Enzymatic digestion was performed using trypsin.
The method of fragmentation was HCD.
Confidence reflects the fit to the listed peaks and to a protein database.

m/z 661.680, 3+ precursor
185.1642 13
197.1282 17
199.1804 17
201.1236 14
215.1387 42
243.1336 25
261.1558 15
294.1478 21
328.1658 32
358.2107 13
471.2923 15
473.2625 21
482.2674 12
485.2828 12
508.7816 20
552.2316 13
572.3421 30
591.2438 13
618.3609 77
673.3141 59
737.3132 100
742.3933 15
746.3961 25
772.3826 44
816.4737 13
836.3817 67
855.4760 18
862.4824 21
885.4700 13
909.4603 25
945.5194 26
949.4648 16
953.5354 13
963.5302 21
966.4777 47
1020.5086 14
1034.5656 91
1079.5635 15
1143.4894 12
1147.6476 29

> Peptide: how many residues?
Its length is 18 residues.

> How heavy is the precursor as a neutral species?
1982.018 Da = 3 × (m/z − 1.00728).

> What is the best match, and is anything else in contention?
KSALAFPFTAIVGQEEM(ox)K [99%]

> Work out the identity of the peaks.
294.1478 is y2, 358.2107 is b7²⁺, 471.2923 is b5, 473.2625 is b9-H2O²⁺, 482.2674 is b9²⁺, 508.7816 is b10-H2O²⁺, 552.2316 is y4, 618.3609 is b6, 673.3141 is y6-CH4SO, 737.3132 is y6, 772.3826 is y7-CH4SO, 836.3817 is y7, 862.4824 is b8, 885.4700 is y8-CH4SO, 945.5194 is b9-H2O, 949.4648 is y8, 963.5302 is b9, 1020.5086 is y9, 1034.5656 is b10, 1147.6476 is b11

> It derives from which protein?
Magnesium-chelatase 38 kDa subunit (bchI, Q93SW1), residues 44 to 61.

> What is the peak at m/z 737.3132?
m/z 737.3132: y6, the last 6 residues (GQEEMK), charge 1+.

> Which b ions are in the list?
b5, b6, b7, b8, b9, b10 and b11.

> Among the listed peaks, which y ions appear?
y2, y4, y6, y7, y8 and y9.